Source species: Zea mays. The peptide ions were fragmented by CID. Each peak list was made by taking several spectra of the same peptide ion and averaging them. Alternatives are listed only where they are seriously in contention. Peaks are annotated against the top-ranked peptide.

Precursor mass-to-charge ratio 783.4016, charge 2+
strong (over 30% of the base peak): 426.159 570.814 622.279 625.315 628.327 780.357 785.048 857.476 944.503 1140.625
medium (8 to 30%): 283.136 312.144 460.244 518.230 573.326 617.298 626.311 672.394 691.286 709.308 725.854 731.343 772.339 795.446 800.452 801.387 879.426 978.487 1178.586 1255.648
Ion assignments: 460.244 (y4); 573.326 (y5); 672.394 (y6); 800.452 (y7); 857.476 (y8); 944.503 (y9); 1140.625 (y11); 570.814 (y11²⁺); 1255.648 (y12); 628.327 (y12²⁺); 426.159 (b3); 622.279 (b5); 709.308 (b6); 283.136 (a2)
Peptide: FYDPVSGQVLLDGR - 99%
Modifications: none; Calculated monoisotopic mass: 1564.7886 Da; Matched intensity: 59%; Bonds covered: 8 of 13